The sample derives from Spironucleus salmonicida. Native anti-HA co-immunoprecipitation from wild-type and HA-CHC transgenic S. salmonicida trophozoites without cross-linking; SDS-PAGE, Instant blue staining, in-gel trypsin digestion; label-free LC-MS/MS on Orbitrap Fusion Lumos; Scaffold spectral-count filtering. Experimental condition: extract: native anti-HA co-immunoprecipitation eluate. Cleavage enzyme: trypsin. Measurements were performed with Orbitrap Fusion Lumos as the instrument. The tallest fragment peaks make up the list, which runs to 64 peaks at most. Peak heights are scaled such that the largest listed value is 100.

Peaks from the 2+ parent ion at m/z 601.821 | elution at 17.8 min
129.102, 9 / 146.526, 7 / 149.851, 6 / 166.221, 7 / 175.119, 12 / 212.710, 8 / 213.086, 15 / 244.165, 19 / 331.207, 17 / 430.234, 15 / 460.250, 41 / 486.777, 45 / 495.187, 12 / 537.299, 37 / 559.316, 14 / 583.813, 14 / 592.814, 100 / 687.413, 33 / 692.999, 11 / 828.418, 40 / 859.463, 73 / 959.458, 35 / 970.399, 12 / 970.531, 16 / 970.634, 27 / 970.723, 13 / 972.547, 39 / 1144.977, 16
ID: ETLGDKVEGVR - 0.99
Molecular formula: C50H87N15O19
Calculated monoisotopic mass: 1201.6303 Da
Intensity explained: 64%
Cleavages seen: 8 of 10
Order taken from the database: G4-D5, G9-V10
Ions assigned:
129.102, 9 "unknown" / 146.526, 7 "unknown" / 149.851, 6 "unknown" / 166.221, 7 "unknown" / 175.119, 12 "y(1)" / 212.710, 8 "unknown" / 213.086, 15 "b(2)-H2O" / 244.165, 19 "unknown" / 331.207, 17 "y(3)" / 430.234, 15 "y(8) 2+" / 460.250, 41 "y(4)" / 486.777, 45 "y(9) 2+" / 495.187, 12 "unknown" / 537.299, 37 "y(10) 2+" / 559.316, 14 "y(5)" / 583.813, 14 "unknown" / 592.814, 100 "prec-H2O 2+" / 687.413, 33 "y(6)" / 692.999, 11 "unknown" / 828.418, 40 "unknown" / 859.463, 73 "y(8)" / 959.458, 35 "unknown" / 970.399, 12 "unknown" / 970.531, 16 "unknown" / 970.634, 27 "unknown" / 970.723, 13 "unknown" / 972.547, 39 "y(9)" / 1144.977, 16 "unknown"